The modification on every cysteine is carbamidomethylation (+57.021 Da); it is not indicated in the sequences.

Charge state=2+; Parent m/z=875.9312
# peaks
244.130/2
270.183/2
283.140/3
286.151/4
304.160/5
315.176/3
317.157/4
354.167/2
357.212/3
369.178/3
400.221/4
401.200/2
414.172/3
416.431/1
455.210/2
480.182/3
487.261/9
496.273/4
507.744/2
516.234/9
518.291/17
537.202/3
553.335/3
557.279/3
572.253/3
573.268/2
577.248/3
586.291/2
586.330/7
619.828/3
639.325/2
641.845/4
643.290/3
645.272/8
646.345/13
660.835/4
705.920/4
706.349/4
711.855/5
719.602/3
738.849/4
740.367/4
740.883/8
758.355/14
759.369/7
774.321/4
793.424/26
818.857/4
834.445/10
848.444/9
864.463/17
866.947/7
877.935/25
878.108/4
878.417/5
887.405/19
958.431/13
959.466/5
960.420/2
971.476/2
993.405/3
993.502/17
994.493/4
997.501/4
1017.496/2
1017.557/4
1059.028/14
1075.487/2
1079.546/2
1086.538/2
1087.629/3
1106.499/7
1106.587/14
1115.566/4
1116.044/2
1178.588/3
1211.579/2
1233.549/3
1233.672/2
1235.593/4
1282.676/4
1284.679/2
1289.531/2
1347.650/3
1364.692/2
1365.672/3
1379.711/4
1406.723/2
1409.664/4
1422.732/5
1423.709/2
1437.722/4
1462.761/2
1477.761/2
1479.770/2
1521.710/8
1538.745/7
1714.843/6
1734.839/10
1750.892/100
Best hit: DLSAEELEAFQK[hydroxyisobutyryl]ER
Certainty: fairly high, 90%
Modifications: hydroxyisobutyrylation on K12; Calculated monoisotopic mass: 1749.8421 Da; Precursor mass error: +3.3 ppm; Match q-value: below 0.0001; From protein: Large ribosomal subunit protein uL11m (Mrpl11, Q9CQF0); Residues: 158-171; Species: Mus musculus; Neutral mass: 1749.848 Da
Fragment annotation: y(2)-H2O at 286.151; y(2) at 304.160; b(4)-H2O at 369.178; int(LSAE) at 401.200; b(5) at 516.234; y(3) at 518.291; b(6) at 645.272; y(4) at 646.345; b(7) at 758.355; y(5) at 793.424; y(6) at 864.463; b(8) at 887.405; b(9) at 958.431; y(7) at 993.502; y(8) at 1106.587; b(11) at 1233.549; y(10)-NH3 at 1347.650; y(10) at 1364.692

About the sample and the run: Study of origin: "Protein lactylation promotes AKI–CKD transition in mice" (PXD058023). Species sampled: Mus musculus. Recorded for this sample: material: kidney. The peptides result from digestion with trypsin. The experiment used timsTOF Pro as its mass spectrometer. Processing: isotope clusters collapsed and converted to charge 1; other peaks left as measured.